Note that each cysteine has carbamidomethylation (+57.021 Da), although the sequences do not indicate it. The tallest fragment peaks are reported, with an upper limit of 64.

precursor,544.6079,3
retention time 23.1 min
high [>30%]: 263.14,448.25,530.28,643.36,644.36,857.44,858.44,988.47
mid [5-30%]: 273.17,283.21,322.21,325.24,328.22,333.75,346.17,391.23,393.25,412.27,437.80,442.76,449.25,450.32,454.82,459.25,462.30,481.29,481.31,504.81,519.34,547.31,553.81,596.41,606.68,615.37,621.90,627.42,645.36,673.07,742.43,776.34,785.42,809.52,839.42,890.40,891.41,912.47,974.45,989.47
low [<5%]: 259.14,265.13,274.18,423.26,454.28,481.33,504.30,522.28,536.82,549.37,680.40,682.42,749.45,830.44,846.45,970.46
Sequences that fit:
  KSGDAAIVDMVPGKPM(+15.99) 70%
  KSGDAAIVDMPVGKPM(+15.99) 30%
The peaks leave doubt about the order of one residue pair.
Neutral mass: 1630.802 Da
Fragment ions (first sequence):
263.14 y2
391.23 y3
448.25 y4
644.36 y6
890.40 y8
680.40 y13++
273.17 b3
459.25 b5
530.28 b6
643.36 b7
742.43 b8
857.44 b9
988.47 b10
839.42 b9-H2O
970.46 b10-H2O
615.37 a7
449.25 y4 isotope
645.36 y6 isotope
858.44 b9 isotope

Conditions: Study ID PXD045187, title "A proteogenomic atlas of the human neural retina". This one is from Homo sapiens. Retina homogenised, reduced/alkylated, in-solution digestion with trypsin, chymotrypsin or LysC+AspN; Evosep One C18 (30 samples/day), timsTOF Pro 2, positive mode dda-PASEF. Sample conditions: material: neural retina; clinical group: healthy (no visual impairment). Enzymatic digestion was performed using chymotrypsin. Instrument = timsTOF Pro 2. Expect fragment mass errors of up to 0.5 m/z.